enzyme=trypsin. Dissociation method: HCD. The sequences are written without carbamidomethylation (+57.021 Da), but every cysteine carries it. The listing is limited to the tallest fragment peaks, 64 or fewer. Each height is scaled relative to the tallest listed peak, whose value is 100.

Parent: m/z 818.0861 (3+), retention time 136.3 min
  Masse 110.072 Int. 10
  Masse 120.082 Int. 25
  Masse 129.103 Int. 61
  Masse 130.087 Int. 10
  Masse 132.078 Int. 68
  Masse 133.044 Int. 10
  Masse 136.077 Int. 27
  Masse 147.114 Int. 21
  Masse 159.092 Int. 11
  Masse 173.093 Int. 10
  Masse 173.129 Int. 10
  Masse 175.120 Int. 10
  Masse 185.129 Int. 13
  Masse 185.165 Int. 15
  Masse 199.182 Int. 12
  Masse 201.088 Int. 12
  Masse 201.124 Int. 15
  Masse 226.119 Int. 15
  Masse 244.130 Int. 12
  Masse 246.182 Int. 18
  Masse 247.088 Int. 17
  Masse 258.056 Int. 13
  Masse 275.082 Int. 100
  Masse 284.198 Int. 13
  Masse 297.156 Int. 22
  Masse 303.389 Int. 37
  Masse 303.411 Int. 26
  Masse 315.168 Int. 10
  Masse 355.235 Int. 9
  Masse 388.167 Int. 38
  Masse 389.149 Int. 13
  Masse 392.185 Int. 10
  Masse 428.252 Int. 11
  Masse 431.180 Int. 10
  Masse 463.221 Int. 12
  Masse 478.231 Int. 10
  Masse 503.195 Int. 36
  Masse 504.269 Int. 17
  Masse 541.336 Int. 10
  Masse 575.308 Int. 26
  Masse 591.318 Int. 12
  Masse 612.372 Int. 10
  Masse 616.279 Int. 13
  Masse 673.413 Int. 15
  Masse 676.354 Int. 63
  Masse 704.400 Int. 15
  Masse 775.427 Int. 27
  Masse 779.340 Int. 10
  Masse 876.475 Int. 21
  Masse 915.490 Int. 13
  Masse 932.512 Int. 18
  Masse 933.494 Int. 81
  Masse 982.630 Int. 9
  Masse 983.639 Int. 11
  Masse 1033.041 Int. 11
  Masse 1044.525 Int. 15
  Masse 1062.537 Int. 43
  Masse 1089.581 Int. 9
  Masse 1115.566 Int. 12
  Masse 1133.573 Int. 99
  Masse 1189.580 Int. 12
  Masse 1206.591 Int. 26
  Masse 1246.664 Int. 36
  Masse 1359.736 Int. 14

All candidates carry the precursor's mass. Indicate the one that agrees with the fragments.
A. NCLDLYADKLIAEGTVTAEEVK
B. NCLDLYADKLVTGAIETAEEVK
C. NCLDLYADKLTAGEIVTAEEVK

A, sequence NCLDLYADKLIAEGTVTAEEVK. Matched b and y ions stand at 20 for A, 15 for B and 16 for C.

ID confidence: 0.99
Assignments: y1-H2O at 129.103, y1-NH3 at 130.087, immonium C(cam) at 133.044, immonium Y at 136.077, y1 at 147.114, int TA at 173.093, int TV-CO at 173.129, int IA at 185.129, int AE at 201.088, int TV at 201.124, int DK at 244.130, y2 at 246.182, a2 at 247.088, b2-NH3 at 258.056, b2 at 275.082, int ADK at 315.168, b3 at 388.167, int CLD at 389.149, int DLY at 392.185, int ADKL at 428.252, int TAEE at 431.180, int DLYA at 463.221, int YADK at 478.231, b4 at 503.195, y4 at 504.269, y5 at 575.308, b5 at 616.279, y6 at 676.354, y7 at 775.427, b6 at 779.340, y8 at 876.475, y9-H2O at 915.490, y9 at 933.494, y19 2+ at 1033.041, y10-H2O at 1044.525, y10 at 1062.537, y20 2+ at 1089.581, y11-H2O at 1115.566, y11 at 1133.573, b10 at 1206.591, y12 at 1246.664, y13 at 1359.736